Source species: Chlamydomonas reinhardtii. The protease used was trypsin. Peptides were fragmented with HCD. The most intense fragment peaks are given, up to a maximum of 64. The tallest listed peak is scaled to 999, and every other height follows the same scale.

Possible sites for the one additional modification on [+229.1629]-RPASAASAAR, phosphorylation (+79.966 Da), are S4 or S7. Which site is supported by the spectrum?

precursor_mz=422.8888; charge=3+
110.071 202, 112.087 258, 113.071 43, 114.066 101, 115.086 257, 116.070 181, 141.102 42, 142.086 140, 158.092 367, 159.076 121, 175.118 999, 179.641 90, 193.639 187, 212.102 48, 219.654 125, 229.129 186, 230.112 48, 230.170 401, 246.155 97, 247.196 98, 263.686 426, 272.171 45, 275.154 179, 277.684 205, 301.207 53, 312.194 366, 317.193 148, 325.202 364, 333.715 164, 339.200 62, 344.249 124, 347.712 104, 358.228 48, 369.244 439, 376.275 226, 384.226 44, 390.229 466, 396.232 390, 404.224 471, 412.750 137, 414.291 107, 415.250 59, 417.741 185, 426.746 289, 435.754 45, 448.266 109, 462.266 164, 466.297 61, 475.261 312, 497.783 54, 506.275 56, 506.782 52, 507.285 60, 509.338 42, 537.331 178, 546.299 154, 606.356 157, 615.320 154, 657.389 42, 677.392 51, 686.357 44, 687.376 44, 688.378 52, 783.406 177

Looking at y4 at 404.224, y5 at 475.261 and y6 at 546.299, the match is with S4, not with S7. With the modification at S4, the peptide reads [+229.1629]-RPAS[+79.9663]AASAAR.

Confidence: confident
What each peak is: 112.09 is immonium R-NH3, 158.09 is y1-NH3, 159.08 is int AS, 175.12 is y1, 193.64 is b1++, 212.10 is int AAS-H2O, 229.13 is y2-NH3, 230.11 is int AAS, 230.17 is cleaved tag, 246.16 is y2, 277.68 is b3++, 312.19 is b4-H3PO4++, 317.19 is y3, 347.71 is b5-H3PO4++, 390.23 is prec-H3PO4+++, 404.22 is y4, 426.75 is b7-H3PO4++, 462.27 is b8-H3PO4++, 466.30 is b2-NH3, 475.26 is y5, 497.78 is b9-H3PO4++, 537.33 is b3-NH3, 546.30 is y6, 615.32 is y7-H3PO4, 686.36 is y8-H3PO4, 783.41 is y9-H3PO4